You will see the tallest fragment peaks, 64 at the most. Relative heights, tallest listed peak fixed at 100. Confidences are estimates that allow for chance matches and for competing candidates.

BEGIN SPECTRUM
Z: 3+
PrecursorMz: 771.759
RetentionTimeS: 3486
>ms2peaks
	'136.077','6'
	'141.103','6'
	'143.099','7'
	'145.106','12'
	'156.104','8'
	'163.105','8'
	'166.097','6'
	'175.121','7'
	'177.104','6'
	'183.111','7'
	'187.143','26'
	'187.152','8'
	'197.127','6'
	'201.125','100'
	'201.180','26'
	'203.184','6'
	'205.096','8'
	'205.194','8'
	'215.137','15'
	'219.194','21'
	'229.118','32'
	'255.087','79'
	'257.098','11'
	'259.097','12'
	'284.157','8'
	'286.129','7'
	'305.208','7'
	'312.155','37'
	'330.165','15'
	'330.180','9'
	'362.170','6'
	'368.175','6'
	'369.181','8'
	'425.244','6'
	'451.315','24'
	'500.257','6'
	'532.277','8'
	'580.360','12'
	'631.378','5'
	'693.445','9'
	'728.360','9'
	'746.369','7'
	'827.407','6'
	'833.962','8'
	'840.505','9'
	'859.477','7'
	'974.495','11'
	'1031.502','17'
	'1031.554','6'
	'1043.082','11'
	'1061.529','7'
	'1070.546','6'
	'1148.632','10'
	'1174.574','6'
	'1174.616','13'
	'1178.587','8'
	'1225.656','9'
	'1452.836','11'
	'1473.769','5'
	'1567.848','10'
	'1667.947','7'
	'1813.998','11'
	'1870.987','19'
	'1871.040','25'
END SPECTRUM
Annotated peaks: a2 = 201.125 | b2 = 229.118 | b3-H2O = 312.155 | b3 = 330.165 | internal-FVD = 362.170 | b4-H2O = 425.244 | y1 = 451.315 | y2 = 580.360 | y3 = 693.445 | y11 2+ = 833.962 | y4 = 840.505 | y15 2+ = 1043.082 | y9 = 1452.836 | b13 = 1473.769 | y10 = 1567.848 | y12 = 1813.998 | y13 = 1871.040
Best hit: DITLGFVDLLRDDFIEK[+304.2054] [0.99]
Modifications: an iTRAQ 8-plex tag on K17; Monoisotopic mass: 2312.2571 Da; Neutral mass: 2312.255 Da

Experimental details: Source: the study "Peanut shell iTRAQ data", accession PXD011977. Taxon: Arachis hypogaea. Sample details: run type: fraction series; material: shell; extract: high-pH reversed-phase peptide fraction; itraq channels: mixed treatment conditions. Proteins were digested with trypsin. MS instrument: TripleTOF 5600.